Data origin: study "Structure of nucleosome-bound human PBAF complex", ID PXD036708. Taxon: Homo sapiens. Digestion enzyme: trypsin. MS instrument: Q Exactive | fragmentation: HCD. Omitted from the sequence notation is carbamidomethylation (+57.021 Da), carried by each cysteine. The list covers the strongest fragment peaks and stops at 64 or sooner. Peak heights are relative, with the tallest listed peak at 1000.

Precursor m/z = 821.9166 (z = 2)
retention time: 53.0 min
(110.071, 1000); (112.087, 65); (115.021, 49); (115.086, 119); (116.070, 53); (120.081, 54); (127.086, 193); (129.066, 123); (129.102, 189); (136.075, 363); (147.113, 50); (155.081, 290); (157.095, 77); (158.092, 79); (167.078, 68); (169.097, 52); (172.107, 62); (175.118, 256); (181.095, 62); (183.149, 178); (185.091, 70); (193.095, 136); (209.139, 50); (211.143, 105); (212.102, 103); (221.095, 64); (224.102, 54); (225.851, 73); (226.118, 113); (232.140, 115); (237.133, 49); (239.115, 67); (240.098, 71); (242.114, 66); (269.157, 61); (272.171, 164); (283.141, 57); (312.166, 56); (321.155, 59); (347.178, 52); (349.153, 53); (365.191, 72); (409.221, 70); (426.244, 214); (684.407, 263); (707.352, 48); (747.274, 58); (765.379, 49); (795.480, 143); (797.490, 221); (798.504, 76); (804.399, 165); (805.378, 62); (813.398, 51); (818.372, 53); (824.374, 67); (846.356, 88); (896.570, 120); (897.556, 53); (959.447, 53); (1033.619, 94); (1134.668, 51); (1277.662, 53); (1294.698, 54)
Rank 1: GYQCTHVLPILEGR (confidence 99%)
Mods: only the fixed ones | Elemental formula: C72H115N21O21S | Calculated mass: 1641.8297 Da | Intensity explained: 51% | Bond coverage: 9 of 13 | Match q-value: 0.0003 | Termini: one end was not made by the enzyme | Stretches of unproven order: G1-Y2, P9-E12
What each peak is:
imm(H) 110.07
imm(R-NH3) 112.09
imm(Y) 136.08
y1-NH3+ 158.09
y1+ 175.12
int LP-CO 183.15
a2+ 193.10
int LP 211.14
b2+ 221.10
y2+ 232.14
int TH 239.12
a3+ 321.16
b3+ 349.15
y6+ 684.41
b6+ 747.27
y7+ 797.49
prec-NH3++ 813.40
b7+ 846.36
y8+ 896.57
b8+ 959.45
y9+ 1033.62
y10+ 1134.67
y11-NH3+ 1277.66
y11+ 1294.70